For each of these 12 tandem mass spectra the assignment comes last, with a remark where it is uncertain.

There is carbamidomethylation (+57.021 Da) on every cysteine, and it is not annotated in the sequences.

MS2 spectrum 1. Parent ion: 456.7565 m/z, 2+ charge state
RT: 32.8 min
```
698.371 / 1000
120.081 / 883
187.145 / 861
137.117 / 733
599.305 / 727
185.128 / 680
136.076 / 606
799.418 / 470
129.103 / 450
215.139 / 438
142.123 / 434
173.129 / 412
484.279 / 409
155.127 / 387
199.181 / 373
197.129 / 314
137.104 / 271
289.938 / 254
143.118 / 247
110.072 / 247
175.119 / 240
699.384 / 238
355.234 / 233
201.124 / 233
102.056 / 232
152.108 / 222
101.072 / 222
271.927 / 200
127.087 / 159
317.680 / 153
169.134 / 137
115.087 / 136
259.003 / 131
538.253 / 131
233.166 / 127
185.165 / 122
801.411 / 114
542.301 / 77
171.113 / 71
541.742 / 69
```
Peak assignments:
- 185.128: y1
- 355.234: y3
- 484.279: y4
- 599.305: y5
- 698.371: y6
- 799.418: y7
- 215.139: b2
- 197.129: b2-H2O
- 187.145: a2
- 102.056: imm E
Peptide: LTVDEAVR[Label:13C(6)15N(4)]
Confidence in the match: 99%
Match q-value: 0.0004

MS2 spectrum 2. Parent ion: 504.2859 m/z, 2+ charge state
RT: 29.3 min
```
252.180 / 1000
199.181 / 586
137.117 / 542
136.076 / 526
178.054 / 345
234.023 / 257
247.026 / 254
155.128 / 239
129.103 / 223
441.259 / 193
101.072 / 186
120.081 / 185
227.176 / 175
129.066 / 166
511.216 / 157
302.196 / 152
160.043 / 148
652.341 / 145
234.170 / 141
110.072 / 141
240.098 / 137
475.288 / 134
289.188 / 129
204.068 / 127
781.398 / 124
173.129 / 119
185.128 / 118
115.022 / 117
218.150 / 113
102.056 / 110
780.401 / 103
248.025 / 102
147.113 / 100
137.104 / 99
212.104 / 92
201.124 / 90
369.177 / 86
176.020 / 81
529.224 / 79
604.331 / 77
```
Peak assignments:
- 155.128: y1
- 252.180: y2
- 781.398: y7
- 227.176: b2
- 137.117: y1-H2O
- 234.170: y2-H2O
- 199.181: a2
Peptide: LLVDSNNPK[Label:13C(6)15N(2)]
Confidence in the match: 50%

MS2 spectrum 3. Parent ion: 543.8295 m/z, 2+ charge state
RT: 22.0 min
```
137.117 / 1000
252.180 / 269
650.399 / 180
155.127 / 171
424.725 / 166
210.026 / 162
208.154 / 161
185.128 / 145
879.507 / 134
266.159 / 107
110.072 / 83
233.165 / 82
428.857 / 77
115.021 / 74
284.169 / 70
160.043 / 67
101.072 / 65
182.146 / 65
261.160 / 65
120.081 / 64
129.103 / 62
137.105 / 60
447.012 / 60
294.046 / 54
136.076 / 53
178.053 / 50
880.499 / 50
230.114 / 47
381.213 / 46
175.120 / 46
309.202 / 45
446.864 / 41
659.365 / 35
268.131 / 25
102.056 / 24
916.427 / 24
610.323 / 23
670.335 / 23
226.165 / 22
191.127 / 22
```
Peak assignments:
- 155.127: y1
- 252.180: y2
- 650.399: y6
- 879.507: y8
- 208.154: b2
- 309.202: b3
- 137.117: y1-H2O
- 191.127: b2-NH3
- 101.072: imm Q
Peptide: AK[Label:13C(6)15N(2)]TQPTSLPK[Label:13C(6)15N(2)]
Confidence in the match: 99%
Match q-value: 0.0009

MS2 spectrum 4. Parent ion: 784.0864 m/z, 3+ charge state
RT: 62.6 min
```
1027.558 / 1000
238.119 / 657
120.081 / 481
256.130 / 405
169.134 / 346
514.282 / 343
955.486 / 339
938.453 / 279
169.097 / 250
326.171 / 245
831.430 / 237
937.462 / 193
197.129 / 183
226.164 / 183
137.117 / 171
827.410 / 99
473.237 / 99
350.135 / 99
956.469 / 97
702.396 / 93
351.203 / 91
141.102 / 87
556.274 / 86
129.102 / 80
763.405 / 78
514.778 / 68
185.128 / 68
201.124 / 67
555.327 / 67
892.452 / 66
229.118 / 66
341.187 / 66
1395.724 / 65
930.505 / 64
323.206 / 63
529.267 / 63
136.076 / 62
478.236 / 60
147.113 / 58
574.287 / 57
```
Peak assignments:
- 226.164: y2
- 341.187: y3
- 555.327: y5
- 702.396: y6
- 831.430: y7
- 930.505: y8
- 1027.558: y9
- 514.282: y9 2+
- 955.486: b11
- 137.117: y1-H2O
- 937.462: b11-H2O
- 938.453: b11-NH3
- 141.102: internal PA-CO
- 169.097: internal PA
- 169.134: internal VP-CO
- 197.129: internal VP
- 201.124: internal SL
- 229.118: internal VE
- 238.119: internal PAS-H2O
- 256.130: internal PAS
- 326.171: internal PVE
- 574.287: internal PVEFT
- 120.081: imm F
Peptide: ASGPGLNTTGVPASLPVEFTIDAK[Label:13C(6)15N(2)]
Confidence in the match: 90%
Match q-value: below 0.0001

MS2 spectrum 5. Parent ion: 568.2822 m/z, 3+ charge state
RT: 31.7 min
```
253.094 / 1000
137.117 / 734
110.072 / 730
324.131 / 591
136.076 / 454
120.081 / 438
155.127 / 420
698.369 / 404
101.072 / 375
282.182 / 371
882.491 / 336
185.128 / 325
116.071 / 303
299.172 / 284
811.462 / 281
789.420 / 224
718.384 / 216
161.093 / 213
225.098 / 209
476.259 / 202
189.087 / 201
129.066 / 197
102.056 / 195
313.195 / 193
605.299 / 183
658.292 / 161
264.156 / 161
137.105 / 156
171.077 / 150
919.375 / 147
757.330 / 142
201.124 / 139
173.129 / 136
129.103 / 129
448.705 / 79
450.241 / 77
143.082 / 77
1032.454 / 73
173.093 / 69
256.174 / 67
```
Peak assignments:
- 155.127: y1
- 256.174: y2
- 313.195: y3
- 476.259: y4
- 605.299: y5
- 718.384: y6
- 789.420: y7
- 658.292: b6
- 137.117: y1-H2O
- 450.241: y8-H2O 2+
- 448.705: b8-H2O 2+
- 101.072: a1
- 102.056: imm E
- 110.072: imm H
- 120.081: imm F
- 136.076: imm Y
Peptide: QGTFHSQQALEYGTK[Label:13C(6)15N(2)]
Confidence in the match: 99%
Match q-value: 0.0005

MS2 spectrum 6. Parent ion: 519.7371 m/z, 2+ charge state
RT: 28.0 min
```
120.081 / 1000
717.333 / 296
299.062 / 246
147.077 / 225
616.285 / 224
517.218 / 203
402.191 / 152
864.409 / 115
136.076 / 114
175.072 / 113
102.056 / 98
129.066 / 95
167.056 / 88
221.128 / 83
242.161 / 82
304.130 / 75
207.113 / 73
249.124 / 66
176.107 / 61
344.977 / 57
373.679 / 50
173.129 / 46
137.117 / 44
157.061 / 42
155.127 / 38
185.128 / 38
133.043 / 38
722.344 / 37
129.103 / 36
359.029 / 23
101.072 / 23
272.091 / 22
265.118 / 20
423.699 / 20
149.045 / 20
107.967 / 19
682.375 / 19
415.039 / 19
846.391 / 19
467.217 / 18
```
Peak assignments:
- 155.127: y1
- 242.161: y2
- 402.191: y3
- 517.218: y4
- 616.285: y5
- 717.333: y6
- 864.409: y7
- 175.072: b2
- 137.117: y1-H2O
- 846.391: y7-H2O
- 423.699: y7-H2O 2+
- 467.217: y8-H2O 2+
- 157.061: b2-H2O
- 304.130: b3-H2O
- 147.077: a2
- 221.128: internal FT-CO
- 249.124: internal FT
- 120.081: imm F
- 133.043: imm C(cam)
Peptide: SSFTVDCSK[Label:13C(6)15N(2)]
Confidence in the match: 99%
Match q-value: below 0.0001

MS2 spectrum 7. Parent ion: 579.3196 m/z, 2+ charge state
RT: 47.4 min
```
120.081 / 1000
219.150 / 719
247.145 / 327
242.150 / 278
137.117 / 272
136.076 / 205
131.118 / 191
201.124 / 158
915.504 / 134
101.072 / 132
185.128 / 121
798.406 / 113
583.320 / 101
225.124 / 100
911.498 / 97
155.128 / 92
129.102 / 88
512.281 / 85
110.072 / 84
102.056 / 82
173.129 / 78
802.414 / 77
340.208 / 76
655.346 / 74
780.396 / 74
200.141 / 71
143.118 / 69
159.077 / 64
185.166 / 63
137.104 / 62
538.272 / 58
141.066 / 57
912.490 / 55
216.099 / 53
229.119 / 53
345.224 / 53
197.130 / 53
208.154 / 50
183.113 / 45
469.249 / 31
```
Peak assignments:
- 512.281: y4
- 583.320: y5
- 798.406: y7
- 911.498: y8
- 247.145: b2
- 780.396: y7-H2O
- 219.150: a2
- 173.129: internal LS-CO
- 183.113: internal LS-H2O
- 201.124: internal LS
- 208.154: internal AK[Label:13C(6)15N(2)]
- 216.099: internal SQ
- 101.072: imm Q
- 102.056: imm E
- 120.081: imm F
Peptide: FVLSQAK[Label:13C(6)15N(2)]DEL
Confidence in the match: 65%

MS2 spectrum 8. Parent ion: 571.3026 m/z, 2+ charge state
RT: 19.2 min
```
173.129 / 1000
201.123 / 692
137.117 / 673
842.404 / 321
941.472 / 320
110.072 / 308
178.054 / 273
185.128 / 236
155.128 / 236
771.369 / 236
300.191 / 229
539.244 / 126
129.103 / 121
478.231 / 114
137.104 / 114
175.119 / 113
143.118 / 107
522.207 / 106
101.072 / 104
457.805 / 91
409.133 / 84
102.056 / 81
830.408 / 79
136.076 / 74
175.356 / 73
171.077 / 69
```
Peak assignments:
- 155.128: y1
- 771.369: y8
- 842.404: y9
- 941.472: y10
- 201.123: b2
- 300.191: b3
- 137.117: y1-H2O
- 173.129: a2
- 101.072: imm Q
Peptide: TVVAGSSDAAQK[Label:13C(6)15N(2)]
Confidence in the match: 85%
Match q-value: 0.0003

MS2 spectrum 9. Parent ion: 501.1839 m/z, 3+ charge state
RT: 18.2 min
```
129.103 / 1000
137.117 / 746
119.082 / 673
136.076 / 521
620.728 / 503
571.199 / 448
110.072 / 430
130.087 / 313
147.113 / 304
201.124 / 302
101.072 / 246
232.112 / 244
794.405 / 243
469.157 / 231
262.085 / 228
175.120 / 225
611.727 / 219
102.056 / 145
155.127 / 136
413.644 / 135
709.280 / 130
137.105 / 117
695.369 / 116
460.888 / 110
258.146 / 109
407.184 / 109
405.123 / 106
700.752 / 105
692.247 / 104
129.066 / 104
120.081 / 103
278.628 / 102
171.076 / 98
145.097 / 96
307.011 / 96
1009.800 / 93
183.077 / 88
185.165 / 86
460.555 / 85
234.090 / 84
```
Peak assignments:
- 147.113: y1
- 413.644: y7 2+
- 571.199: y10 2+
- 620.728: y11 2+
- 700.752: y12 2+
- 262.085: b2
- 129.103: y1-H2O
- 130.087: y1-NH3
- 469.157: y8-H2O 2+
- 611.727: y11-H2O 2+
- 234.090: a2
- 102.056: imm E
- 110.072: imm H
Peptide: TCVADESHAGCEK with a calcium ion in place of two protons (+37.947 Da); the site is not settled
Confidence in the match: 40%

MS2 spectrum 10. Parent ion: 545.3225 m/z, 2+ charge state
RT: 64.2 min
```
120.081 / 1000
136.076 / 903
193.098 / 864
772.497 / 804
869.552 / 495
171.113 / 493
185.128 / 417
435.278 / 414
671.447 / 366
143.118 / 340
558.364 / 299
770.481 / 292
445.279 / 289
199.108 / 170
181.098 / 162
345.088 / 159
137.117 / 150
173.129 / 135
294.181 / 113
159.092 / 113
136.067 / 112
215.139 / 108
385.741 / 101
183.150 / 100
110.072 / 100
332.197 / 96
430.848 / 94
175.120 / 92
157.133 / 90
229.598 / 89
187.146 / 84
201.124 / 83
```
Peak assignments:
- 185.128: y1
- 332.197: y2
- 445.279: y3
- 558.364: y4
- 671.447: y5
- 772.497: y6
- 869.552: y7
- 435.278: y7 2+
- 193.098: a2
- 171.113: internal PT-CO
- 181.098: internal PT-H2O
- 187.146: internal TL-CO
- 199.108: internal PT
- 215.139: internal TL
- 120.081: imm F
- 136.076: imm Y
Peptide: GYPTLLLFR[Label:13C(6)15N(4)]
Confidence in the match: 99%
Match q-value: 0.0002

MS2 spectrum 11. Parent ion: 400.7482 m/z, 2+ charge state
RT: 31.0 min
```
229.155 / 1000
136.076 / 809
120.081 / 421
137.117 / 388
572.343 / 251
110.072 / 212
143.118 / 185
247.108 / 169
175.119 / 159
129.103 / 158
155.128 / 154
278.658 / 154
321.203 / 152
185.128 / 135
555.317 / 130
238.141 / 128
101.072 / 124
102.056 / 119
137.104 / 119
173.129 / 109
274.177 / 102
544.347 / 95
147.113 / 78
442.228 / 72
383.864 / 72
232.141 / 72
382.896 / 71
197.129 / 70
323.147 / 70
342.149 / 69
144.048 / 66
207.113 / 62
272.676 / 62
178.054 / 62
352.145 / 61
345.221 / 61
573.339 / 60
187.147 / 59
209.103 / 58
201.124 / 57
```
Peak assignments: nothing assigned
Peptide: unassigned

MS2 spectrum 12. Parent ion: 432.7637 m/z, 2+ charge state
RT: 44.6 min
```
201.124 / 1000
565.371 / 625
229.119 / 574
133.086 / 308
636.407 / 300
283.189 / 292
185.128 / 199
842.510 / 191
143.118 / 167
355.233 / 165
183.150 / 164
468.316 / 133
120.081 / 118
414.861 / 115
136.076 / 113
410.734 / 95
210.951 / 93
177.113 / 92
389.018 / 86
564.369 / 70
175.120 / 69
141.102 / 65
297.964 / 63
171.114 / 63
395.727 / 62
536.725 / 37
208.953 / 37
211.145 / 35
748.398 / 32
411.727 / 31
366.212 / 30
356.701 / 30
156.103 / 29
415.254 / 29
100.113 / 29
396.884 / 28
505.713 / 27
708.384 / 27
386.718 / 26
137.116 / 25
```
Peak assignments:
- 185.128: y1
- 355.233: y3
- 468.316: y4
- 565.371: y5
- 283.189: y5 2+
- 636.407: y6
- 229.119: b2
- 201.124: a2
- 143.118: internal IG-CO
- 171.114: internal IG
- 183.150: internal PI-CO
- 211.145: internal PI
Peptide: DLAPIGIR[Label:13C(6)15N(4)]
Confidence in the match: 99%
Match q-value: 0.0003

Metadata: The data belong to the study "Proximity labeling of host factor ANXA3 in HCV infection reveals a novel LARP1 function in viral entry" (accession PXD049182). The study looks for host proteins near annexin A3 (ANXA3) in hepatitis C virus-infected hepatoma cells, using BioID2 proximity labeling with SILAC quantification. ANXA3-BioID2 or BioID2-only cells, HCV-infected or uninfected, were biotin-labeled. Sample details: organism: Homo sapiens; hepatitis C virus; strain: Huh7.5; material: cell lysate streptavidin pull-down; extract: biotinylated proteins, streptavidin enrichment, in-gel trypsin digest. Peptides were generated by digestion with trypsin. These are HCD spectra acquired on Q Exactive.